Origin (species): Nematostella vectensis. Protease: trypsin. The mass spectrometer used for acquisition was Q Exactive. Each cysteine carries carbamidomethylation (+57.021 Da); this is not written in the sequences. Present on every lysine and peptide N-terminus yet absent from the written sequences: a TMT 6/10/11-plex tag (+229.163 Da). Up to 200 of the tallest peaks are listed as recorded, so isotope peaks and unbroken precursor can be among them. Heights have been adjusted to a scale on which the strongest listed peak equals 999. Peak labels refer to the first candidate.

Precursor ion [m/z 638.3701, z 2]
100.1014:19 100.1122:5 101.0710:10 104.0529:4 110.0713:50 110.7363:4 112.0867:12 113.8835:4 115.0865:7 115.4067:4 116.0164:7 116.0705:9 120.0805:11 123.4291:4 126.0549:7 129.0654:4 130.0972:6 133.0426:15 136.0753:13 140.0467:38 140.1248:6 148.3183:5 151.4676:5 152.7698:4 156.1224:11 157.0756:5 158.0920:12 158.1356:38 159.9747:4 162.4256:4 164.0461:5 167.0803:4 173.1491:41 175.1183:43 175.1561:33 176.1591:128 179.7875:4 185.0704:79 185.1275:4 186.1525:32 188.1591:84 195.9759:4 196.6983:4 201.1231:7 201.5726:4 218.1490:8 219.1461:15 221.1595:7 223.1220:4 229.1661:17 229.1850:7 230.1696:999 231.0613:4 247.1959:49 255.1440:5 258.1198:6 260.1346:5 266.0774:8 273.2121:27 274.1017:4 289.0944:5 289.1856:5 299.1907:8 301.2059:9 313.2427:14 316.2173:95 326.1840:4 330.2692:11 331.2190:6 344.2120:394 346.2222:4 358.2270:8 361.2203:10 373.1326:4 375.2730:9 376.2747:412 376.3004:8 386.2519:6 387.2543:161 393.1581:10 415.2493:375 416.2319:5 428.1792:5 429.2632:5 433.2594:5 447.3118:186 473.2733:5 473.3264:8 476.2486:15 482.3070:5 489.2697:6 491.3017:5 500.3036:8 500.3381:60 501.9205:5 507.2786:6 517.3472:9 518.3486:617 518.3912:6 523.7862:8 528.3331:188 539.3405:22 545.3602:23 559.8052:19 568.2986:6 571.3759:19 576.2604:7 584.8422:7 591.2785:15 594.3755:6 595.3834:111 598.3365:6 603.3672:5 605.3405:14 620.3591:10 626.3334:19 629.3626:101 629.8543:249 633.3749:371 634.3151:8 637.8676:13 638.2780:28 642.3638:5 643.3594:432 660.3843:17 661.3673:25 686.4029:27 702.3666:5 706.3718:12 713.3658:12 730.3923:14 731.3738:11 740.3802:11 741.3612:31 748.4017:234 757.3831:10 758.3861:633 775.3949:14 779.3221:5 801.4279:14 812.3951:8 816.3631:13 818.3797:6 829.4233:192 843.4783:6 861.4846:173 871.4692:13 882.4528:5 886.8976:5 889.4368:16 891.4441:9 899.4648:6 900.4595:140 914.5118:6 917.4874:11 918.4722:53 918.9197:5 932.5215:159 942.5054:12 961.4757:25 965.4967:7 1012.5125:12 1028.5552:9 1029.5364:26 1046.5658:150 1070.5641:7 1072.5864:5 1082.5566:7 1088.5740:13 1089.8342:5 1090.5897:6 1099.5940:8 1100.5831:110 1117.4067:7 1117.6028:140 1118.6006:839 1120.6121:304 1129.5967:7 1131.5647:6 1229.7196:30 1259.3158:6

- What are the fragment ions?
  * 230.1696 = cleaved tag
* 758.3861 = b5
* 518.3486 = y3
* 643.3594 = b4
* 376.2747 = y1
* 344.2120 = b1
* 415.2493 = b2
* 633.3749 = y4
* 629.8543 = parent-NH3^2+
* 748.4017 = y5
* 829.4233 = b6
* 528.3331 = b3
* 447.3118 = y2
* 861.4846 = y6
* 387.2543 = a2
* 932.5215 = y7
* 900.4595 = b7
* 629.3626 = parent-H2O^2+
* 316.2173 = a1
* 500.3381 = a3
* 741.3612 = b5-NH3
* 626.3334 = b4-NH3
* 730.3923 = y5-H2O
* 801.4279 = a6
* 731.3738 = y5-NH3
* 740.3802 = b5-H2O
* 812.3951 = b6-NH3
* 843.4783 = y6-H2O
* 914.5118 = y7-H2O
* 882.4528 = b7-H2O
* 185.1275 = int. AL
* 373.1326 = int. DDAA
* 231.0613 = int. DD

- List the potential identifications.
  1) NALDDAAK (high, 99%)

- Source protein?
  Signal peptidase complex subunit 2 (NEMVEDRAFT_v1g241683, A7RZ11), residues 35 to 42.